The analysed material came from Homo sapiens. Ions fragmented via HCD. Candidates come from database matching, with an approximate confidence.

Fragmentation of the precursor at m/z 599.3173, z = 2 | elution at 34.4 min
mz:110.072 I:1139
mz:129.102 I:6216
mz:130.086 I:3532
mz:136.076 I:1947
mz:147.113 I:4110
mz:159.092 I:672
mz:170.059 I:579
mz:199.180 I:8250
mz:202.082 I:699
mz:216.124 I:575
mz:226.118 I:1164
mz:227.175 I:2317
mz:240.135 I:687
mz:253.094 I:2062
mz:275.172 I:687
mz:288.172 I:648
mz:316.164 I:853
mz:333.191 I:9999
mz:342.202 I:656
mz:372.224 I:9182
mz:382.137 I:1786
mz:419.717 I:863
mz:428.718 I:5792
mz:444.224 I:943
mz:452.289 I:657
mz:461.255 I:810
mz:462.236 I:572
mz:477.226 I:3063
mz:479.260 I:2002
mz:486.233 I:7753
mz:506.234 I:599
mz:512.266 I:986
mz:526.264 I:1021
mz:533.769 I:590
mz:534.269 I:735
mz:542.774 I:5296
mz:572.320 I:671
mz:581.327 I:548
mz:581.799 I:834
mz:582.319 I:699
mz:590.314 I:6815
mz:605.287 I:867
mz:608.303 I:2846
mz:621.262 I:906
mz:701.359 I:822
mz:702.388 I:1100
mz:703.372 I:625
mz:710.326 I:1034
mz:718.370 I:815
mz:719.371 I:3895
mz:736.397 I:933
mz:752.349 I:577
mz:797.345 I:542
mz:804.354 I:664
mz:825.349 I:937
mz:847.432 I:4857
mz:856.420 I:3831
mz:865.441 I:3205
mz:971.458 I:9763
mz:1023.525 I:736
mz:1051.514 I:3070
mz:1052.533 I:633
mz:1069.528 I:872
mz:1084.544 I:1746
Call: LLDHEKEWK
Posterior probability: 99%
Runners-up: none
Formula: C55H84N14O16; Calculated mass: 1196.6190 Da; Mass error: +0.9 ppm; Bond coverage: 8 of 8; From protein: Arginine--tRNA ligase, cytoplasmic (RARS1, P54136); Organism: Homo sapiens; Precursor neutral mass: 1196.620 Da
Labelled peaks:
110.072	immonium H
129.102	y1-H2O
130.086	y1-NH3
147.113	y1
159.092	immonium W
199.180	a2
227.175	b2
240.135	b4++
253.094	internal DH
316.164	y2-NH3
333.191	y2
342.202	b3
382.137	internal DHE
419.717	y6-H2O++
428.718	y6++
444.224	y3-H2O
461.255	b4-H2O
462.236	y3
477.226	y7-H2O++
479.260	b4
486.233	y7++
526.264	b8++
533.769	y8-H2O++
534.269	y8-H2O++ M+1
542.774	y8++
572.320	y4-H2O
590.314	p-H2O++
608.303	b5
701.359	y5-H2O
719.371	y5
736.397	b6
847.432	b7-H2O
865.441	b7
971.458	y7
1023.525	a8
1051.514	b8
1084.544	y8